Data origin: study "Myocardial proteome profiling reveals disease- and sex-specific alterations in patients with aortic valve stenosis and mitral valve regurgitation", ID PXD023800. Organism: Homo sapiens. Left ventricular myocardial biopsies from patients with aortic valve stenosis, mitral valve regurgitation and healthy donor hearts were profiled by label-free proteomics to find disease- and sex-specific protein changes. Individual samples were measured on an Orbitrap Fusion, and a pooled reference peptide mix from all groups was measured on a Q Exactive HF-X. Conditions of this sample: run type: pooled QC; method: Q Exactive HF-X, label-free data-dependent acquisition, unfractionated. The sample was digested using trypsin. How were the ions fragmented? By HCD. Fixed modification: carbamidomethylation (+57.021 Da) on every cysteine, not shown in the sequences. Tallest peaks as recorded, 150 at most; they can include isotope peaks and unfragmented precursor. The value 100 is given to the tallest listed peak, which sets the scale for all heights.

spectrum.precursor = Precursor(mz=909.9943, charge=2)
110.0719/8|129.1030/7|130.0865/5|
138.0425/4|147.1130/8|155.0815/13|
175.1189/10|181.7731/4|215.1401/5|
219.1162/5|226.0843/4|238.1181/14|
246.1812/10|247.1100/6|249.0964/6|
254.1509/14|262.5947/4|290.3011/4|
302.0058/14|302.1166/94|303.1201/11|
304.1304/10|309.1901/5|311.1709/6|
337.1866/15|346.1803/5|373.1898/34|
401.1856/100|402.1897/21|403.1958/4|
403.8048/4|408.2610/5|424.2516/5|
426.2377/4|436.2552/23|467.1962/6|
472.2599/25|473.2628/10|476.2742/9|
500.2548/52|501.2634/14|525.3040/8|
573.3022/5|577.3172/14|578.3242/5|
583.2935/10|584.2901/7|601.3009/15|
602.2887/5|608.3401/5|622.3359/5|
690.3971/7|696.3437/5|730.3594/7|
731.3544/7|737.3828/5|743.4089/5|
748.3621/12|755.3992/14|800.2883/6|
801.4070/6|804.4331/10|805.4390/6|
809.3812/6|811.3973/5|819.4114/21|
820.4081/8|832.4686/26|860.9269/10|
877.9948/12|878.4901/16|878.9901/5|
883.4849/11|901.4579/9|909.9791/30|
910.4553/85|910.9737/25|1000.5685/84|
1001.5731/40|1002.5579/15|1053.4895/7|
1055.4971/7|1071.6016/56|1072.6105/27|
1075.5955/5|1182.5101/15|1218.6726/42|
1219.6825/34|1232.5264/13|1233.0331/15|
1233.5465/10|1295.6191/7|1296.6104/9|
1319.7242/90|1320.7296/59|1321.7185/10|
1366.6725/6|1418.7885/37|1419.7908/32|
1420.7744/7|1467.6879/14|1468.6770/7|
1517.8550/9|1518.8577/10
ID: PGM(+15.99)VVTFAPVNITTEVK (likely, 70%); or P(+15.99)GMVVTFAPVNITTEVK (long shot, 20%)
The peaks do not settle the modification site.
Organism: Homo sapiens
Matched peaks (best match): 147.11 is y1 +K, 246.18 is y2 +V, 476.27 is y4 +TE, 577.32 is y5 +T, 690.40 is y6 +I, 1000.57 is y9 +PVN, 1071.60 is y10 +A, 1218.67 is y11 +F, 1319.72 is y12 +T, 1418.79 is y13 +V, 1517.86 is y14 +V, 155.08 is b2 +PG, 302.12 is b3 +M(+15.99), 401.19 is b4 +V, 500.25 is b5 +V, 601.30 is b6 +T, 748.36 is b7 +F, 819.41 is b8 +A, 129.10 is y1-H2O, 130.09 is y1-NH3, 238.12 is b3-CH4SO, 337.19 is b4-CH4SO, 436.26 is b5-CH4SO, 583.29 is b6-H2O, 730.36 is b7-H2O, 373.19 is a4, 472.26 is a5, 573.30 is a6, 215.14 is internal IT, 219.12 is internal M(+15.99)V-CO, 247.11 is internal M(+15.99)V, 304.13 is internal GM(+15.99)V, 311.17 is internal PVN, 346.18 is internal M(+15.99)VV, 525.30 is internal PVNIT, 303.12 is b3 13C, 402.19 is b4 13C, 403.20 is b4 13C2, 473.26 is a5 13C, 578.32 is y5 13C, 820.41 is b8 13C, 1001.57 is y9 13C, 1072.61 is y10 13C, 1219.68 is y11 13C, 1320.73 is y12 13C, 1419.79 is y13 13C, 1518.86 is y14 13C